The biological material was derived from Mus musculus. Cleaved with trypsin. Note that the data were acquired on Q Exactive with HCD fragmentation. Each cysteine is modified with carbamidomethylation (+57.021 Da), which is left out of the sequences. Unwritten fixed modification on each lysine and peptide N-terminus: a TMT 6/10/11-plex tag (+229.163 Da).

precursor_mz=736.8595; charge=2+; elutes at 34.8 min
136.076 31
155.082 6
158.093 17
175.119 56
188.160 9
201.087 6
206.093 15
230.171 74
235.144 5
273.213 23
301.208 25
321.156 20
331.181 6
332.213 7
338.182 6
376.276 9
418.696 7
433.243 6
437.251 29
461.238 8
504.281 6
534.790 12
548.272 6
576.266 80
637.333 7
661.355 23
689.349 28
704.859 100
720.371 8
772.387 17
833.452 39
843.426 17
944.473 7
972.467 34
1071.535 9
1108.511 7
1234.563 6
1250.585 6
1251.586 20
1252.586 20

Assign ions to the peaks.
175.119  y1
338.182  y2
437.251  y3
637.333  y5
301.208  b1
461.238  b2
576.266  b3
689.349  b4
158.093  y1-NH3
321.156  y2-NH3
720.371  y6-CH4SO
833.452  y7-CH4SO
1108.511  y9-CH4SO
772.387  b5-CH4SO
843.426  b6-CH4SO
972.467  b7-CH4SO
1071.535  b8-CH4SO
273.213  a1
433.243  a2
548.272  a3
661.355  a4
704.859  precursor-CH4SO^2
201.087  int. AE
136.076  imm Y
230.171  whole tag

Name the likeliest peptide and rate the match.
{"ACDIM[+15.9949]AEVYR": 0.99}

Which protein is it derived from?
5'-AMP-activated protein kinase catalytic subunit alpha-2 (Prkaa2, Q8BRK8), residues 412 to 421.

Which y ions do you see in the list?
y1, y2, y3 and y5.